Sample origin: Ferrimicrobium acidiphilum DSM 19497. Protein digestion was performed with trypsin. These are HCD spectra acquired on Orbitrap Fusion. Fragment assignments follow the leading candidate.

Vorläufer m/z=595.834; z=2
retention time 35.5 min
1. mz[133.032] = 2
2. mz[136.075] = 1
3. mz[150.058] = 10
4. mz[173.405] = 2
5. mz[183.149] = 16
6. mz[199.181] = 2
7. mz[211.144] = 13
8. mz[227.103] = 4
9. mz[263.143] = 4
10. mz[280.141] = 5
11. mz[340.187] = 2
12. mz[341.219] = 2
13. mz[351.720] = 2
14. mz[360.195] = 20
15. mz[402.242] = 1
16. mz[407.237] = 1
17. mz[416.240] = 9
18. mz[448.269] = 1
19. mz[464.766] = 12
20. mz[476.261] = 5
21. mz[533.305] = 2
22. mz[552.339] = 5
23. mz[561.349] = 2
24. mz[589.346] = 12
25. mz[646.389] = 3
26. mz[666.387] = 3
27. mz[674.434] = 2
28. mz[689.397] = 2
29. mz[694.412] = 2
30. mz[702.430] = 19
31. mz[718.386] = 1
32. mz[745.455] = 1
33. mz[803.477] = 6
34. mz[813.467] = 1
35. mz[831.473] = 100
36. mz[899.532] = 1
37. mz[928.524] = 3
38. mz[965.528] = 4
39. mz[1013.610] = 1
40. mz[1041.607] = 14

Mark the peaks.
y1 = 150.058, int PI-28 = 183.149, int PI = 211.144, int EP = 227.103, y2 = 263.143, b3 = 280.141, int LEP = 340.187, b7^2+ = 351.720, y3 = 360.195, b8-18^2+ = 407.237, b8^2+ = 416.240, a5 = 448.269, b9^2+ = 464.766, b5 = 476.261, int PVLLE = 552.339, a6 = 561.349, b6 = 589.346, a7 = 674.434, b7 = 702.430, a8 = 803.477, b8-18 = 813.467, b8 = 831.473, b9 = 928.524, a10 = 1013.610, b10 = 1041.607

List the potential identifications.
AAHPVLLEPIM
Est. probability: 0.99

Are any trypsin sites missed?
No missed sites.

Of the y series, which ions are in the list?
y1, y2 and y3.